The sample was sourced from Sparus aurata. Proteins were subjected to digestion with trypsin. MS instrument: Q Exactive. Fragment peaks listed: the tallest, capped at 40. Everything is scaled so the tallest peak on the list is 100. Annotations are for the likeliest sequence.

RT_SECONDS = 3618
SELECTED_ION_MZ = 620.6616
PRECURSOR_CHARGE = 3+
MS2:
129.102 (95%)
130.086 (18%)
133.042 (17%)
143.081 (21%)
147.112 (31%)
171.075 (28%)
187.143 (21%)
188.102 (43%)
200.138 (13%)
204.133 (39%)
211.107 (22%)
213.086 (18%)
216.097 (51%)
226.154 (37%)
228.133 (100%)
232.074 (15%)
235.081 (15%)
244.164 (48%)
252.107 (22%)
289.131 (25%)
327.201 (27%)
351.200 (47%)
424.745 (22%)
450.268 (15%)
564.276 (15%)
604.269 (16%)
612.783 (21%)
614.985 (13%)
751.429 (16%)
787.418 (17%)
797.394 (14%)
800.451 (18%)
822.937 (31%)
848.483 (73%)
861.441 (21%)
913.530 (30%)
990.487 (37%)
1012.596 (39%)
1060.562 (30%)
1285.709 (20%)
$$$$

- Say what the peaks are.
  129.102 y1-H2O
130.086 y1-NH3
133.042 Imm-C(cam)
147.112 y1
188.102 a2
204.133 y2
216.097 b2
351.200 y3
424.745 y8++
450.268 y4
614.985 p-NH3+++
751.429 y7
787.418 y14++
822.937 y15++
848.483 y8
1060.562 y10
1285.709 y12

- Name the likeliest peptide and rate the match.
  NTAC[+57.0215]KPKPDPSTLVFGK
ID confidence: near certain

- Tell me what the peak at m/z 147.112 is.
  m/z 147.112 is labelled y1, which refers to the last residue (K), charge 1+.

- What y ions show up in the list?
  y1, y2, y3, y4, y7, y8, y10, y12, y14 and y15.

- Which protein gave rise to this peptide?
  Branched-chain-amino-acid aminotransferase (BCAT2, A0A671XD21), residues 87 to 103.